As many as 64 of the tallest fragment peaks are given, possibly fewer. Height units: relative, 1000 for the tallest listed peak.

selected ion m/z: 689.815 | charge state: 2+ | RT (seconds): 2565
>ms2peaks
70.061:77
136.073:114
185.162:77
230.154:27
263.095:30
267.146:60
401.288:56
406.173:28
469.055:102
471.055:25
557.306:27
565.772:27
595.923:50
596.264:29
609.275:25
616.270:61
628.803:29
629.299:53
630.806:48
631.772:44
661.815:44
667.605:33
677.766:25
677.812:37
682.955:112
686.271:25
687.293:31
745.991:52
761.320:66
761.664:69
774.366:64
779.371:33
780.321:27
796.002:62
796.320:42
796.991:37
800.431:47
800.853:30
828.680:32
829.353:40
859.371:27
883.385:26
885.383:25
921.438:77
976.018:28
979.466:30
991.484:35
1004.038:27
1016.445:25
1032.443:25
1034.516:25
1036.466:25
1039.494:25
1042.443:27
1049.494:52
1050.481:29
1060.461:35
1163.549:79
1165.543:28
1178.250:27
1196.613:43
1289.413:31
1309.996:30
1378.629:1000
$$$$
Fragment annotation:
- 774.37: y6
- 921.44: y7
- 1049.49: y8
- 1163.55: y9
- 1378.63: p
Possible identities:
  SQNQFNNQGWR (prob. 90%)
PTMs: none
Elemental formula: C58H83N21O19
Explained intensity: 35%
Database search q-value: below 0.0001
Order not fixed by the main ion series: S1-Q2, N6-R11

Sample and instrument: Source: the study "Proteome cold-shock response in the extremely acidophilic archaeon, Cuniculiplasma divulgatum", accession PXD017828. Species sampled: Cuniculiplasma divulgatum. The sample: strain: S5 (JCM 30642T); material: cells; medium: modified DSMZ medium 88. Enzymatic digestion was performed using trypsin.